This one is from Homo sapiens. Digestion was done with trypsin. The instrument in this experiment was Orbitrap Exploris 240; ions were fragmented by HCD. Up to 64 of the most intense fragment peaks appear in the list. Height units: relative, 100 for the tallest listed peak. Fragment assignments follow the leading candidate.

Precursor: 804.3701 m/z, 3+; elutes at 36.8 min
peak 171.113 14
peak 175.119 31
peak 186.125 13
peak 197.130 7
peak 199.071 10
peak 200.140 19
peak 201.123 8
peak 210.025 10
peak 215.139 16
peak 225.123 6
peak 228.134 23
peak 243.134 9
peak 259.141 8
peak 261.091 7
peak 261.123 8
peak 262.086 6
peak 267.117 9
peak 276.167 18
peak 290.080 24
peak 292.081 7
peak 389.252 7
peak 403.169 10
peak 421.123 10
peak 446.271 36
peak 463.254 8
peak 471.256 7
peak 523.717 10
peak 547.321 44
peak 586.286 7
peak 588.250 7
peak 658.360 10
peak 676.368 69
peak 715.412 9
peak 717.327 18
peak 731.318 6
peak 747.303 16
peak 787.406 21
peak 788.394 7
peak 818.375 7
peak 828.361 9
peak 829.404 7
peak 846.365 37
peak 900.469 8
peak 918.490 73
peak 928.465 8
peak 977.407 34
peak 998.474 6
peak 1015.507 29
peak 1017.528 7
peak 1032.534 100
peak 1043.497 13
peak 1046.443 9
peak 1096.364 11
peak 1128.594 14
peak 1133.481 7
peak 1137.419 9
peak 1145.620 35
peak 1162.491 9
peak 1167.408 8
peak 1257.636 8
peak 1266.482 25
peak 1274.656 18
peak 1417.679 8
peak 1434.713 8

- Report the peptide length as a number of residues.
  21 residues long.

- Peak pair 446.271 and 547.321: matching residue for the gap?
  With a residue mass of 101.048, threonine (T) matches the gap of 101.050.

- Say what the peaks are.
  [(1032.53, "y9"), (918.49, "y8"), (676.37, "y6"), (547.32, "y5"), (846.37, "b8"), (446.27, "y4"), (1145.62, "y10"), (977.41, "b9"), (175.12, "y1"), (1015.51, "y9-NH3"), (1266.48, "b11"), (290.08, "internal C[Carbamidomethyl]E"), (228.13, "b3"), (787.41, "y7-H2O"), (200.14, "a3"), (1274.66, "y11"), (717.33, "b7"), (276.17, "y2"), (215.14, "internal LT"), (747.30, "b13++"), (1128.59, "y10-NH3"), (171.11, "b2"), (186.13, "y3-H2O++"), (421.12, "internal EMC[Carbamidomethyl]"), (658.36, "y6-H2O"), (828.36, "b8-H2O"), (243.13, "internal EL"), (259.14, "y2-NH3"), (900.47, "y8-H2O"), (1417.68, "y12-NH3"), (1257.64, "y11-NH3"), (586.29, "b6"), (261.09, "internal ME"), (389.25, "y3"), (292.08, "internal MC[Carbamidomethyl]"), (818.38, "a8"), (471.26, "b5"), (197.13, "internal LT-H2O"), (262.09, "internal C[Carbamidomethyl]E-CO"), (225.12, "internal EL-H2O")]

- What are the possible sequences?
  VAGKDDMEMC[Carbamidomethyl]ELNLEETGLTR
Reliability: high, 99%

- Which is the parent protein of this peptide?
  Unconventional myosin-VI (MYO6, Q9UM54), residues 1227 to 1247.

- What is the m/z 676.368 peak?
  For m/z 676.368, the assignment is y6: the last 6 residues (ETGLTR), charge 1+.

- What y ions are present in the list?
  y1, y2, y3, y4, y5, y6, y8, y9, y10 and y11.